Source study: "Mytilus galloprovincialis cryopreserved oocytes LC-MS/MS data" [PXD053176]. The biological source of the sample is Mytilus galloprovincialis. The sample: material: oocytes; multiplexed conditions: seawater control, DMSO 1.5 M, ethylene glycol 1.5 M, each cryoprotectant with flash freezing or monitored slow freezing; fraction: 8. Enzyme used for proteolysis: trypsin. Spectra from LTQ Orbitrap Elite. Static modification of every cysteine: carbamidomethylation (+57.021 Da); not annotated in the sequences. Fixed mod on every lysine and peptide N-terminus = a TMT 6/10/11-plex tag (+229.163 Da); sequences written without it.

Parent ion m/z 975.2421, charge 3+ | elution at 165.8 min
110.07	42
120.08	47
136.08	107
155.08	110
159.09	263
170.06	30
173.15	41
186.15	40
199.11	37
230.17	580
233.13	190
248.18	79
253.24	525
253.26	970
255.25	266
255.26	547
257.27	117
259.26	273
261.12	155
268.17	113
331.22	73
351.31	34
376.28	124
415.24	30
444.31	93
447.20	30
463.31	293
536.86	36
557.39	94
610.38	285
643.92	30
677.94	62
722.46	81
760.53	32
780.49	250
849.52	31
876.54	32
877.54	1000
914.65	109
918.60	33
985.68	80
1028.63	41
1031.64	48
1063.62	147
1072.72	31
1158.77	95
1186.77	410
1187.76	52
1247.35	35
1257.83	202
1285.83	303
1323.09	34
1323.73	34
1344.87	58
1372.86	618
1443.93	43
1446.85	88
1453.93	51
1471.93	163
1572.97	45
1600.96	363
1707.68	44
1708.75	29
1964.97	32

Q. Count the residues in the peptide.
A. Number of residues: 20.

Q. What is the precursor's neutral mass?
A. Subtract 1.00728 from the m/z and multiply the result by 3: 2922.704 Da.

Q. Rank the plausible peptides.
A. TILKASNVSVEPYWPGLFSK
Certainty: 99%
Other candidates: none

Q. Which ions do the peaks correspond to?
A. 120.08: immonium F; 136.08: immonium Y; 155.08: internal PG; 159.09: immonium W; 230.17: tag ion; 233.13: internal PY-CO; 261.12: internal PY; 268.17: internal PGL; 331.22: b1; 376.28: y1; 415.24: internal PGLF; 444.31: b2; 447.20: internal PYW; 463.31: y2; 536.86: b6^2; 557.39: b3; 610.38: y3; 677.94: b9-H2O^2; 780.49: y5; 849.52: b12^2; 877.54: y6; 914.65: b4; 985.68: b5; 1063.62: y7; 1072.72: b6; 1158.77: a7; 1186.77: b7; 1257.83: a8; 1285.83: b8; 1323.73: y9; 1344.87: a9; 1372.86: b9; 1453.93: b10-H2O; 1471.93: b10; 1600.96: b11

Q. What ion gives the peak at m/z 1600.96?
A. For m/z 1600.96, the assignment is b11: the first 11 residues (TILKASNVSVE), charge 1+.

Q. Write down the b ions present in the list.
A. b1, b2, b3, b4, b5, b6, b7, b8, b9, b10, b11 and b12.

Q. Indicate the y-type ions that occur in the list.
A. y1, y2, y3, y5, y6, y7 and y9.